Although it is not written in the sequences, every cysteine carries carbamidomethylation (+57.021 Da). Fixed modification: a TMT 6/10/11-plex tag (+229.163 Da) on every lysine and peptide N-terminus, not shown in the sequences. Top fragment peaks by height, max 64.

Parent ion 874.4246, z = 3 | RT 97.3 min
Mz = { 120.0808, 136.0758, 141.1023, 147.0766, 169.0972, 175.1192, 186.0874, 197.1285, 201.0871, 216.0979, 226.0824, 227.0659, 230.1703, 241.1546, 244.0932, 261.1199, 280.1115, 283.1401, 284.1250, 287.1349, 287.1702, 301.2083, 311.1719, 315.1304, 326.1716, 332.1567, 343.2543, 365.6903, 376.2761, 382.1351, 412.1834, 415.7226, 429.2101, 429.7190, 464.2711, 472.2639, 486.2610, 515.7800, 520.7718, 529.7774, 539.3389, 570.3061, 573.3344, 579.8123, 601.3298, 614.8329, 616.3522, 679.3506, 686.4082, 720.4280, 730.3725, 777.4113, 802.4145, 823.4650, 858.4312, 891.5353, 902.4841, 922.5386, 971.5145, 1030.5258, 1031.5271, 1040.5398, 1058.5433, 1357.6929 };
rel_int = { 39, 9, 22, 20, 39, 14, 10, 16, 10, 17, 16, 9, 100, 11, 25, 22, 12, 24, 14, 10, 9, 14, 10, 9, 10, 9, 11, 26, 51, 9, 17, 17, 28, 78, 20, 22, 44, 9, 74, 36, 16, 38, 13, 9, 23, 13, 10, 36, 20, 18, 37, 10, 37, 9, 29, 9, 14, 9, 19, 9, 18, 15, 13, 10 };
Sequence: AYHEQLSVAEITNACFEPANQ (near certain)
PTMs: only the fixed ones
Theoretical neutral mass: 2620.2431 Da
Explained intensity: 70%
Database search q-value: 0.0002
Neutral mass: 2620.252 Da
Fragment annotation: immonium F at 120.0808; immonium Y at 136.0758; int(PA-28) at 141.1023; y1 at 147.0766; int(PA) at 169.0972; int(NA) at 186.0874; int(AE) at 201.0871; int(TN) at 216.0979; cleaved tag at 230.1703; y2-17 at 244.0932; y2 at 261.1199; int(PAN) at 283.1401; int(TNA) at 287.1349; b1 at 301.2083; y3-17 at 315.1304; y3 at 332.1567; b4^2 at 365.6903; y4-17 at 412.1834; y4 at 429.2101; b5^2 at 429.7190; b2 at 464.2711; b6^2 at 486.2610; b7-18^2 at 520.7718; b7^2 at 529.7774; b8-18^2 at 570.3061; a3 at 573.3344; b3 at 601.3298; b9^2 at 614.8329; b10^2 at 679.3506; b4 at 730.3725; b12-18^2 at 777.4113; b5 at 858.4312; b6 at 971.5145; b7-18 at 1040.5398; b7 at 1058.5433; b10 at 1357.6929

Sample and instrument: Origin (species): Mus musculus. Digestion: trypsin. Spectra from Orbitrap Fusion Lumos.